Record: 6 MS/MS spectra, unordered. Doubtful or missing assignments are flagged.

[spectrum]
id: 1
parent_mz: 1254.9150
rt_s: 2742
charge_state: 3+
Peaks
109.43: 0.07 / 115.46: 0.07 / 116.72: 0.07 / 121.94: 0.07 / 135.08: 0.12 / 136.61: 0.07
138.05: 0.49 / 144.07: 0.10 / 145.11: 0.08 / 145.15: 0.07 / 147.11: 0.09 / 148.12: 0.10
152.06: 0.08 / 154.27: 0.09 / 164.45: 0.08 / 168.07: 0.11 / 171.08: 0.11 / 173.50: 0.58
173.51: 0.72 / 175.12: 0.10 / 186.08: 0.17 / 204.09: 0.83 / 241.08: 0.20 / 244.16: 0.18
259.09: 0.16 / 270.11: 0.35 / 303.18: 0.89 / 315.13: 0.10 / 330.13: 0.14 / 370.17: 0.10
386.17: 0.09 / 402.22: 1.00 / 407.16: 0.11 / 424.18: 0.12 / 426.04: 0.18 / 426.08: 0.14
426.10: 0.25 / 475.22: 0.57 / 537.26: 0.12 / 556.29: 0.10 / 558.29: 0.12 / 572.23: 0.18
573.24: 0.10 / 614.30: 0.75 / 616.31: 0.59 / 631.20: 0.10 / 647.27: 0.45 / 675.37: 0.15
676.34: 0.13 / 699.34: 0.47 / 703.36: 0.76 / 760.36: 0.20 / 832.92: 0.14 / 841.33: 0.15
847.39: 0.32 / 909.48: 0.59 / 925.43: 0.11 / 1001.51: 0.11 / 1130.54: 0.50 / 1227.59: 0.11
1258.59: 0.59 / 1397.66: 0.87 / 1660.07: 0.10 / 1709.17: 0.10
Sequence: [+229.1629]-GDPGFP[+15.9949]GAQGEP[+15.9949]GSQGEPGDPGLP[+15.9949]GPP[+15.9949]GLSIGDGDQR
Certainty: 0.20
Also possible: [+229.1629]-GDPGFP[+15.9949]GAQGEPGSQGEP[+15.9949]GDPGLP[+15.9949]GPP[+15.9949]GLSIGDGDQR (0.15); something else (0.65)
Same sequence; the site is what is uncertain.
Measured neutral mass: 3761.723 Da
Fragment matches under the best match: {"b2": 402.22, "y2": 303.18, "y14": 1397.66, "b5": 703.36, "y12^2": 614.30, "b11": 1258.59, "y4": 475.22, "y11": 1130.54, "y14^2": 699.34, "y6": 647.27, "int(DPG)": 270.11, "y8": 847.39, "y7": 760.36, "y5-18": 572.23, "a5": 675.37, "y17^2": 832.92, "int(PGDPG)": 424.18, "int(PGDPGL)": 537.26, "y12": 1227.59, "int(P[+15.9949]G)": 171.08, "int(P[+15.9949]GAQ)": 370.17, "int(QGE)": 315.13, "b4": 556.29, "y1": 175.12, "int(AQGE)": 386.17}

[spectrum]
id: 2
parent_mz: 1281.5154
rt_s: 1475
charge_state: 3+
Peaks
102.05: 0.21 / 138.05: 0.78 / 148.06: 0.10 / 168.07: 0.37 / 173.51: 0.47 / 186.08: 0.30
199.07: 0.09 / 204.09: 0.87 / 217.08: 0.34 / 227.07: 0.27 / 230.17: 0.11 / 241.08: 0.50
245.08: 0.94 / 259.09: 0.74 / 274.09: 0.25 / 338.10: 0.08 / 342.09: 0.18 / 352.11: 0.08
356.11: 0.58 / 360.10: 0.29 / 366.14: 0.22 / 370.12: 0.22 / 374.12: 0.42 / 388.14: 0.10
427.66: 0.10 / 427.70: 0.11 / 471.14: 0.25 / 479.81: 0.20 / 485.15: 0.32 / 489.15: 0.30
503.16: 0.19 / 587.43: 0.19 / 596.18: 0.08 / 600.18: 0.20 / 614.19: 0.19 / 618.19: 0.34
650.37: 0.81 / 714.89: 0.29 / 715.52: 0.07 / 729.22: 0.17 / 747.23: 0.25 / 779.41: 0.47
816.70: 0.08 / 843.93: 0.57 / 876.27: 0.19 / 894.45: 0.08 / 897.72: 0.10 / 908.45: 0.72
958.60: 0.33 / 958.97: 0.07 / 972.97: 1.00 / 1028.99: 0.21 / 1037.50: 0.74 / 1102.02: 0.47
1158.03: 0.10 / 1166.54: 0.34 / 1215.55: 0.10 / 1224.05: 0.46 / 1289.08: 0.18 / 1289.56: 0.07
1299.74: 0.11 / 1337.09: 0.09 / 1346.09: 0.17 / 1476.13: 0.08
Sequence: [+229.1629]-KK[+229.1629]NEPEDEEEEEEEEDEDEEEEDEDEE
Certainty: 0.95
Also possible: K[+229.1629]K[+229.1629]NEPEDEEEEEEEEDEDEEEEDEDEE (0.05)
Same sequence; the site is what is uncertain.
Monoisotopic mass: 3841.5234 Da | Precursor error: +0.2 ppm | Bond coverage: 14 of 26 | Measured neutral mass: 3841.524 Da
Fragment matches under the best match: {"b12^2": 972.97, "int(ED)": 245.08, "b7^2": 650.37, "b13^2": 1037.50, "y2-18": 259.09, "b11^2": 908.45, "b10^2": 843.93, "b14^2": 1102.02, "b9^2": 779.41, "b16^2": 1224.05, "y3-18": 374.12, "y5-18": 618.19, "int(ED-28)": 217.08, "b15^2": 1166.54, "b4": 958.60, "int(EDED)": 489.15, "b8^2": 714.89, "int(DED)": 360.10, "int(ED-18)": 227.07, "y6-18": 747.23, "int(EEE-18)": 370.12, "imm(E)": 102.05, "b4^2": 479.81, "y4-18": 503.16, "y7-18": 876.27, "int(DED-18)": 342.09, "b18^2": 1346.09, "whole tag": 230.17, "b7": 1299.74, "int(EEE)": 388.14, "b16-17^2": 1215.55, "b15-17^2": 1158.03, "y1": 148.06, "b18-18^2": 1337.09, "b2": 715.52}

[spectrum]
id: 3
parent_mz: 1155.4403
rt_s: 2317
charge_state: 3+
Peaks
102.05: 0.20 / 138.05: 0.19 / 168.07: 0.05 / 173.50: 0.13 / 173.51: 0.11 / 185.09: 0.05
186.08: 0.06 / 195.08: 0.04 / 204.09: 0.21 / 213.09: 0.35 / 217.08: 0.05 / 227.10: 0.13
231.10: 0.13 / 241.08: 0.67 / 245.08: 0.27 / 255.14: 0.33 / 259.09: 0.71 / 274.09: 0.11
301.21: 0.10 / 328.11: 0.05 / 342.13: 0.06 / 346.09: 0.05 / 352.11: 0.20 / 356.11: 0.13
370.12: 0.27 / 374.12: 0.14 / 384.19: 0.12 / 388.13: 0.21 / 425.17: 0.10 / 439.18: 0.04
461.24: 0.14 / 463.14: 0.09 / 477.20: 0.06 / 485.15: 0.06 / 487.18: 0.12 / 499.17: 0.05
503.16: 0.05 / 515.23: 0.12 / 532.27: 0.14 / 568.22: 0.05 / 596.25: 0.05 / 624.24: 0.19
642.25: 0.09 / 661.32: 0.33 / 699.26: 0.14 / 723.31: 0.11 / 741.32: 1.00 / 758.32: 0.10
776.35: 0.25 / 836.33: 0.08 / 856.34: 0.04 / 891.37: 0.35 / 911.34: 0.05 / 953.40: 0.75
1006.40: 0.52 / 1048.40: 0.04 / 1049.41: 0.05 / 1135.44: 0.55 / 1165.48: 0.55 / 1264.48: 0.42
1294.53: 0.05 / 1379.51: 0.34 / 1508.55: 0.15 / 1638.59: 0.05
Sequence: [+229.1629]-AC[+57.0215]AEDDDEEDEEEEEEEP[+15.9949]DPDPEMEHV picked at isotope +1
Certainty: 0.90
Monoisotopic mass: 3462.2722 Da | Bond coverage: 16 of 26 | Measured neutral mass: 3463.299 Da (M+1 peak)
Fragment matches: {"y6": 741.32, "y8": 953.40, "int(EE)": 259.09, "int(EE-18)": 241.08, "b8": 1135.44, "b7": 1006.40, "b9": 1264.48, "int(DP)": 213.09, "b6": 891.37, "b10": 1379.51, "b4": 661.32, "y2": 255.14, "int(ED)": 245.08, "int(EEE-18)": 370.12, "b5": 776.35, "int(EEE)": 388.13, "imm(E)": 102.05, "int(PEMEH)": 624.24, "b11": 1508.55, "int(DEE)": 374.12, "b3": 532.27, "b2": 461.24, "int(PDPEME)": 699.26, "int(DEE-18)": 356.11, "int(EE-28)": 231.10, "int(PE)": 227.10, "int(PEME)": 487.18, "y4": 515.23, "y3": 384.19, "y6-18": 723.31, "b1": 301.21, "int(DPDP)": 425.17, "y8^2": 477.20, "int(DPE)": 342.13, "int(DP-28)": 185.09, "int(EEDE)": 503.16, "int(ED-28)": 217.08, "int(DDD)": 346.09, "int(DPD)": 328.11, "int(PDPE)": 439.18}

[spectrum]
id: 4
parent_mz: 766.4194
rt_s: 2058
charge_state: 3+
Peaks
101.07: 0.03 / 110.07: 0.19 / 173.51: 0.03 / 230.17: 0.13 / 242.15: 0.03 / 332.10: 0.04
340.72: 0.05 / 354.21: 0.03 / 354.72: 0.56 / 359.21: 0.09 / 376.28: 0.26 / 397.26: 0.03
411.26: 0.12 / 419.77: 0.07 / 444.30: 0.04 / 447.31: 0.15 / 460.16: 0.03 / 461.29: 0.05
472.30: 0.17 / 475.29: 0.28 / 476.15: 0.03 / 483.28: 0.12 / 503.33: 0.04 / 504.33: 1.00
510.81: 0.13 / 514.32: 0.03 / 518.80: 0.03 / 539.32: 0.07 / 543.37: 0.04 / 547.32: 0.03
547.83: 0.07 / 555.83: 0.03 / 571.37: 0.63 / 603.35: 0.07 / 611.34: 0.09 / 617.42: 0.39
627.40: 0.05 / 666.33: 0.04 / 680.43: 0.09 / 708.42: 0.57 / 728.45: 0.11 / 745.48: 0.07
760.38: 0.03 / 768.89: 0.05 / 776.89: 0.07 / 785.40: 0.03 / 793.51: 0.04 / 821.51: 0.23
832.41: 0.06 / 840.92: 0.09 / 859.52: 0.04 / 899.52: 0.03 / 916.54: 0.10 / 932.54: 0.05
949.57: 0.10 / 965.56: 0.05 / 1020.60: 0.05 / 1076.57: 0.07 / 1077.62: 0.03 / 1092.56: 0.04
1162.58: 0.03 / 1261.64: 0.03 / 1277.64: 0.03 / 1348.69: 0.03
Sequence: none found
Measured neutral mass: 2296.236 Da

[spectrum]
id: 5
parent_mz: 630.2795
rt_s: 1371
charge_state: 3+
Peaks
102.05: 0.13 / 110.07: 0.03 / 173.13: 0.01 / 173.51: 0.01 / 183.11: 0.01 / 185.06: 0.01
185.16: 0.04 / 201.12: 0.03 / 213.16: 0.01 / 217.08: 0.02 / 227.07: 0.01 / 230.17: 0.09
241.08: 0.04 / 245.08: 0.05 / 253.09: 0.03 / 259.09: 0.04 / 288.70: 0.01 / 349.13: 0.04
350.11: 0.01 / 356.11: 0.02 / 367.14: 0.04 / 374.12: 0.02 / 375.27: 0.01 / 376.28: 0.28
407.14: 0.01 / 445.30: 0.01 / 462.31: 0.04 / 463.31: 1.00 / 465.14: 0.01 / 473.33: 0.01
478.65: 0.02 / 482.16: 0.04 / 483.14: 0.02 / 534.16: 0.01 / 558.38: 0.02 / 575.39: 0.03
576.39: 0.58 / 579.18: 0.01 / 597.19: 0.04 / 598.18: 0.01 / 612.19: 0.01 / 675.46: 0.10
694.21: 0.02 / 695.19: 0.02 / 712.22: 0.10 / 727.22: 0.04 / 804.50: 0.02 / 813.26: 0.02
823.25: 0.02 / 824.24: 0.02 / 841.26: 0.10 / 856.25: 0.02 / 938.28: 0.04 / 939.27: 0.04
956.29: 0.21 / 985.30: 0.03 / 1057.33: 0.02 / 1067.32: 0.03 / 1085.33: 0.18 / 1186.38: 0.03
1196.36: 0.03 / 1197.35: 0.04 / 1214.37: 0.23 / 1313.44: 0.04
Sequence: NDHDDDEDEEVISK[+229.1629]
Certainty: 0.99
Monoisotopic mass: 1887.8173 Da | Precursor error: -0.3 ppm | Bond coverage: 11 of 13 | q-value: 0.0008 | Measured neutral mass: 1887.817 Da
Fragment matches: {"y2": 463.31, "y3": 576.39, "y1": 376.28, "b10": 1214.37, "b8": 956.29, "b9": 1085.33, "imm(E)": 102.05, "b7": 841.26, "b6": 712.22, "y4": 675.46, "whole tag": 230.17, "int(DE)": 245.08, "b5": 597.19, "b4": 482.16, "int(VI-28)": 185.16, "int(EE)": 259.09, "b8-17": 939.27, "int(EE-18)": 241.08, "b8-18": 938.28, "b3": 367.14, "b10-17": 1197.35, "b3-18": 349.13, "b11": 1313.44, "b9-18": 1067.32, "b10-18": 1196.36, "a10": 1186.38, "imm(H)": 110.07, "int(DH)": 253.09, "int(IS)": 201.12, "b8^2": 478.65, "b7-17": 824.24, "y3-18": 558.38, "int(EDE-18)": 356.11, "int(DHDD)": 483.14, "b6-18": 694.21, "a9": 1057.33, "int(DE-28)": 217.08, "b6-17": 695.19, "int(EDE)": 374.12, "y5": 804.50, "b7-18": 823.25, "a7": 813.26, "y3^2": 288.70, "y2-18": 445.30, "int(DE-18)": 227.07, "int(IS-18)": 183.11, "int(VI)": 213.16, "b3-17": 350.11, "b9-18^2": 534.16, "b5-18": 579.18, "int(IS-28)": 173.13, "b4-17": 465.14}

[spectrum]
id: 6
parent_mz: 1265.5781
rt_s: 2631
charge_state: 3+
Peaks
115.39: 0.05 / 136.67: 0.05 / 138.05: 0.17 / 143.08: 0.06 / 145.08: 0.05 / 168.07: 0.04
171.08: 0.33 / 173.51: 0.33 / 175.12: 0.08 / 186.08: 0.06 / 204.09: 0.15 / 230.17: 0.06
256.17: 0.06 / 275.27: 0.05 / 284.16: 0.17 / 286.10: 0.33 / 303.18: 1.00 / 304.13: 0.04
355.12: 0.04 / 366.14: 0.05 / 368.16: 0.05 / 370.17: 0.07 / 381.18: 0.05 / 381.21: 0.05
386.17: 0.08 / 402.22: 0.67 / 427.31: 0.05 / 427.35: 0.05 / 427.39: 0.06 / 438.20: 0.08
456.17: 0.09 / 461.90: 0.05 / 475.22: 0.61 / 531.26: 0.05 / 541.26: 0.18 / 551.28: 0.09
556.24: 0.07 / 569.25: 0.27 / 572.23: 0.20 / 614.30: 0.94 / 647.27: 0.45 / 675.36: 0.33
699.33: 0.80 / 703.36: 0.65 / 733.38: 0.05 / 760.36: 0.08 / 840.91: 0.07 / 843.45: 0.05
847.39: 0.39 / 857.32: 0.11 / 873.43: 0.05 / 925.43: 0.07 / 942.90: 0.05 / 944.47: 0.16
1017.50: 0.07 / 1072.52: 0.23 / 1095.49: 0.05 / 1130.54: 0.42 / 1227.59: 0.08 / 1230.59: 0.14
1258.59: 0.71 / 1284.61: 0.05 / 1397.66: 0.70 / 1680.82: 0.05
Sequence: [+229.1629]-GDPGFP[+15.9949]GAQGEP[+15.9949]GSQGEP[+15.9949]GDP[+15.9949]GLP[+15.9949]GPP[+15.9949]GLSIGDGDQR
Certainty: 0.70
Also possible: something else (0.30)
Measured neutral mass: 3793.712 Da
Fragment matches: {"y2": 303.18, "y12^2": 614.30, "y14^2": 699.33, "b11": 1258.59, "y14": 1397.66, "b2": 402.22, "b5": 703.36, "y4": 475.22, "y6": 647.27, "y11": 1130.54, "y8": 847.39, "int(P[+15.9949]GD)": 286.10, "a5": 675.36, "int(P[+15.9949]G)": 171.08, "int(P[+15.9949]GDP[+15.9949]GL)": 569.25, "b9": 1072.52, "int(P[+15.9949]GSQGE)": 572.23, "int(P[+15.9949]GL)": 284.16, "b8": 944.47, "a11": 1230.59, "int(P[+15.9949]GDP[+15.9949]G)": 456.17, "int(P[+15.9949]GLP[+15.9949]GP)": 551.28, "int(AQGE)": 386.17, "y7": 760.36, "y1": 175.12, "int(P[+15.9949]GPP[+15.9949]G)": 438.20, "y12": 1227.59, "y17^2": 840.91, "y10": 1017.50, "int(P[+15.9949]GAQ)": 370.17, "int(P[+15.9949]GAQGE)": 556.24, "int(P[+15.9949]G-28)": 143.08, "whole tag": 230.17, "y17": 1680.82, "int(LP[+15.9949]GP)": 381.21, "y13": 1284.61, "b7": 873.43}

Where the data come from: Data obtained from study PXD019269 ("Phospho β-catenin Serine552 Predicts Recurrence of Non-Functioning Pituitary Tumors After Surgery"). The sample was prepared from Homo sapiens. The digesting enzyme was trypsin. The instrument was LTQ Orbitrap, and the fragmentation method was HCD.